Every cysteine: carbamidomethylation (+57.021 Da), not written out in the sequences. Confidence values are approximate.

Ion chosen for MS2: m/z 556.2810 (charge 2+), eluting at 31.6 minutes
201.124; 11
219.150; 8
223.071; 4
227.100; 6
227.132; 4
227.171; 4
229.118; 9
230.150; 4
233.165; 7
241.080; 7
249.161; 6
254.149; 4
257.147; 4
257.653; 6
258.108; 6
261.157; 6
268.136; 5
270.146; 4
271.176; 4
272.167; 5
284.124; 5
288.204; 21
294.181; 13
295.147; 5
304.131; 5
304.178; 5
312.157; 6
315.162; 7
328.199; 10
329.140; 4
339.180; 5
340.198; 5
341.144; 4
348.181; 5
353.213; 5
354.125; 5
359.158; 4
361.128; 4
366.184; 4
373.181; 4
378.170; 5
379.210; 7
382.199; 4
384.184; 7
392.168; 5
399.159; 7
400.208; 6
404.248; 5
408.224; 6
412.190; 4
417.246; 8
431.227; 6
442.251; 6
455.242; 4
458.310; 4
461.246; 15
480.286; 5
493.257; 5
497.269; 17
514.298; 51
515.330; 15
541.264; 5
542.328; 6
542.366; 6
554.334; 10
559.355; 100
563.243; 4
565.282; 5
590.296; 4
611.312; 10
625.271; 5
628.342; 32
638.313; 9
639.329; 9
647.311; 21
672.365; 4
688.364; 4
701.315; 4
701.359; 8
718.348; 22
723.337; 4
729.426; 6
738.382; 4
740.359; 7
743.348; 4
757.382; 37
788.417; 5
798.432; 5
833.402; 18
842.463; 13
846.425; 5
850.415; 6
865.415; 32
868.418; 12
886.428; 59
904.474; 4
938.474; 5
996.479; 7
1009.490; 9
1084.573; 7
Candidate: VFFAGEATNR, good
Modified residues: none | Molecular formula: C50H74N14O15 | Theoretical neutral mass: 1110.5458 Da | Precursor mass error: +1.5 ppm | Matched intensity: 12% | Neutral mass: 1110.547 Da | Order not shown by the fragments: V1-F2, A7-R10
Labelled peaks:
461.246  y4
590.296  y5
647.311  y6
718.348  y7
865.415  y8
373.181  y3-NH3
701.315  y7-NH3
219.150  a2

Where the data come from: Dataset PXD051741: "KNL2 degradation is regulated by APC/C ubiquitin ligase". Organism: Arabidopsis thaliana. Experimental condition: extract: IgG bead affinity purification, in-gel tryptic digest. enzyme=trypsin. Measured on maXis.